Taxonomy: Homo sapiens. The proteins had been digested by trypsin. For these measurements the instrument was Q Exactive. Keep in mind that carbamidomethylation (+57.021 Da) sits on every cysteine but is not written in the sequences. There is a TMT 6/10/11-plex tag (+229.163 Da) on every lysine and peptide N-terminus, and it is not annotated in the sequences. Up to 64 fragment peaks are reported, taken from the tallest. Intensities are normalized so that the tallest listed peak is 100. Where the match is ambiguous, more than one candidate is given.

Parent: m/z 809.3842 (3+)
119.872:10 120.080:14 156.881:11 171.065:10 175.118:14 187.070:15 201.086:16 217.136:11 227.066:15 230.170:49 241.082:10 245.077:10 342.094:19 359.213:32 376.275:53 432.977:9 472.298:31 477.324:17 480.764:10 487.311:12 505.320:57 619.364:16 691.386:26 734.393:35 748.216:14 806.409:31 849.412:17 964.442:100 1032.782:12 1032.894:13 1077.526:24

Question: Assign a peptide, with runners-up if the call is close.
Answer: EIFDDDLEDDALDADEK
How sure: highly likely
Lower-ranked matches: none

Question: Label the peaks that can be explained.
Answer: 376.275 = y1 | 505.320 = y2 | 691.386 = y4 | 806.409 = y5 | 359.213 = b1 | 472.298 = b2 | 619.364 = b3 | 734.393 = b4 | 849.412 = b5 | 964.442 = b6 | 1077.526 = b7 | 487.311 = y2-H2O | 187.070 = int. DA | 227.066 = int. ED-H2O | 245.077 = int. ED | 120.080 = Imm-F | 230.170 = cleaved tag

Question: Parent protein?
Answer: DNA polymerase alpha catalytic subunit (POLA1, P09884), residues 93 to 109.